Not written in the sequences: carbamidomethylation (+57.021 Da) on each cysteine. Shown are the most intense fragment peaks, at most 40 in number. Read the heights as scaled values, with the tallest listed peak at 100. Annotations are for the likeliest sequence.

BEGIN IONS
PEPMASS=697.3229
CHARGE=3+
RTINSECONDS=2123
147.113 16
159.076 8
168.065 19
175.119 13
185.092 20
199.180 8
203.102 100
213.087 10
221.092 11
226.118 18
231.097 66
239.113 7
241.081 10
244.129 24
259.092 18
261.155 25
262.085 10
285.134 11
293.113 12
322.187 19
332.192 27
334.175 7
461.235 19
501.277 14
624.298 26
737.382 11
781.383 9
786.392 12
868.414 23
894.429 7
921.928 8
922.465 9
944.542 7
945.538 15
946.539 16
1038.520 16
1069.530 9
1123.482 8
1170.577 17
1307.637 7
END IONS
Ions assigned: {"147.113": "y1", "261.155": "y2", "332.192": "y3", "461.235": "y4", "624.298": "y5", "737.382": "y6", "922.465": "y8", "1069.530": "y9", "1170.577": "y10", "1307.637": "y11", "231.097": "b2", "244.129": "y2-17", "213.087": "b2-18", "203.102": "a2", "239.113": "int(HT)", "241.081": "int(EE-18)", "259.092": "int(EE)", "285.134": "int(FH)", "293.113": "int(YE)"}
Candidate: TEEEFFHTFNALYEANK (confident, 99%)
PTMs: none
Elemental formula: C96H132N22O31
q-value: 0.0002
From protein: Chromosomal replication initiator protein DnaA (dnaA, A3DHZ4)

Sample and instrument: Sample conditions: organism: SEM1b microbial consortium (Ruminiclostridium thermocellum, Coprothermobacter proteolyticus, Methanothermobacter thermautotrophicus and others); material: cells from culture; medium: spruce cellulose medium; time: 13 h. Digestion: trypsin. Instrument and fragmentation method: Q Exactive, HCD.